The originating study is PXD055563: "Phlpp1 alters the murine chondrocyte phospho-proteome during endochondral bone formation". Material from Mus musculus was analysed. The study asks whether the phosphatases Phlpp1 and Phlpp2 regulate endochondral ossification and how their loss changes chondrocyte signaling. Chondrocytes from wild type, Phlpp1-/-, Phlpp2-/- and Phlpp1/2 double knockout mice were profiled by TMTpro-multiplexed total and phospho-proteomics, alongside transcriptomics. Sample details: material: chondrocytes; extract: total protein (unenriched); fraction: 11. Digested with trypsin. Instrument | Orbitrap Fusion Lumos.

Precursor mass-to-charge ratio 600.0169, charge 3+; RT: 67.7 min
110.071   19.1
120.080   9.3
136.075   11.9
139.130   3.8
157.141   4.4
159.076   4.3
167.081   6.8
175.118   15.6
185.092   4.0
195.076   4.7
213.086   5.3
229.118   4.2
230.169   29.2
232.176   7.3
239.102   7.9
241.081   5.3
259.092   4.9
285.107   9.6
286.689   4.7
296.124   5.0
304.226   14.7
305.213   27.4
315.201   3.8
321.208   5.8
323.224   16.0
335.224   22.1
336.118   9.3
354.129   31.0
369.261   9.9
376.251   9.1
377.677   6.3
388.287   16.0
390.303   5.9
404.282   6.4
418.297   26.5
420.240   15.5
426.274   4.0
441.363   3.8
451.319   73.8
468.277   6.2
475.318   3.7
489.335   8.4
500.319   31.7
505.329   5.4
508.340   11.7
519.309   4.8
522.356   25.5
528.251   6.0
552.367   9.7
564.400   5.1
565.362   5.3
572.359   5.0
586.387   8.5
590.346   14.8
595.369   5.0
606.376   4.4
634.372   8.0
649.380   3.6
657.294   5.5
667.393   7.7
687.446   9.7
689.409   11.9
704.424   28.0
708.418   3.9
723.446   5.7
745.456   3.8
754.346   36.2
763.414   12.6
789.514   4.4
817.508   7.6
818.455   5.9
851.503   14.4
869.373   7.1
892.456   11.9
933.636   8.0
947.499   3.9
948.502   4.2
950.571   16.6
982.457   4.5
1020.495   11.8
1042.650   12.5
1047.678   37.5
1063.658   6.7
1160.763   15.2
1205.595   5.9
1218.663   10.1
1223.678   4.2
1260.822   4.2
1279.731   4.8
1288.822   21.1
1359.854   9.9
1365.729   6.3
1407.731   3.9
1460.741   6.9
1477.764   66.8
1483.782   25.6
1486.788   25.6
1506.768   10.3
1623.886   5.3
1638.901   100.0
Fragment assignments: 451.319 = y1+; 426.274 = y4++; 1279.731 = y8+; 420.240 = b1+; 519.309 = b2+; 590.346 = b3+; 689.409 = b4+; 818.455 = b5+; 947.499 = b6+; 687.446 = y3-NH3+; 120.080 = imm(F); 305.213 = tag ion; 948.502 = b6+ iso1
Assignment: (+304.21)-DVAVEEFPRK(+304.21)
Confidence in the match: high
Close rivals: none in contention
Mods: a TMTpro tag on the N-terminus and a TMTpro tag on K10 | Molecular formula: C69[13C]14H134N16[15N]4O23 | Monoisotopic mass: 1797.0282 Da | Mass error: +0.4 ppm | Matched intensity: 15% | Bonds covered: 7 of 9 | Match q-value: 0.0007 | From protein: Discoidin domain-containing receptor 2 (Ddr2, Q62371) | Location: 552-561 | Organism: Mus musculus | Observed mass: 1797.029 Da | Residues whose order the peaks leave open: F7-R9